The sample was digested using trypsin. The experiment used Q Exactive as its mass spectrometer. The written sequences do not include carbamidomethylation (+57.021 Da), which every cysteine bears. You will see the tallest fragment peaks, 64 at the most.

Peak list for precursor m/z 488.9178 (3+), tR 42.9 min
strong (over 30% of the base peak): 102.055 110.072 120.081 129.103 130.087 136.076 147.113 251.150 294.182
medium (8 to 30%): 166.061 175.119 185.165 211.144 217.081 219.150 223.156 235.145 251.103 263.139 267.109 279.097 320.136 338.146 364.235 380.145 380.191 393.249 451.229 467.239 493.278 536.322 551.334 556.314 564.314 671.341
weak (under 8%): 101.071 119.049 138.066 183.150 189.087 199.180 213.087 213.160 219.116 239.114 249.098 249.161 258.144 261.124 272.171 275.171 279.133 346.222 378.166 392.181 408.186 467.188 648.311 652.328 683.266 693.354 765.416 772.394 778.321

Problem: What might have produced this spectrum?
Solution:
#1 ILHEAETDYVFK | firm

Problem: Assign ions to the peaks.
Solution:
Imm-E	102.055
Imm-H	110.072
Imm-F	120.081
y1-18	129.103
y1-17	130.087
Imm-Y	136.076
y1	147.113
internal TD-28	189.087
a2	199.180
internal TD	217.081
internal LH-28	223.156
internal YV-28	235.145
internal HE-28	239.114
internal HE-18	249.098
internal DY-28	251.103
internal LH	251.150
internal YV	263.139
internal HE	267.109
internal DY	279.097
y2	294.182
internal HEA-18	320.136
internal HEA	338.146
b3-18	346.222
b3	364.235
internal DYV	378.166
internal TDY	380.145
internal LHE	380.191
y3	393.249
internal LHEA	451.229
internal HEAE	467.188
b4	493.278
a5	536.322
y4	556.314
b5	564.314
y5	671.341
b6	693.354
y6	772.394

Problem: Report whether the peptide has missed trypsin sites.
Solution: No site was missed.

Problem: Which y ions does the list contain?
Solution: y1, y2, y3, y4, y5 and y6.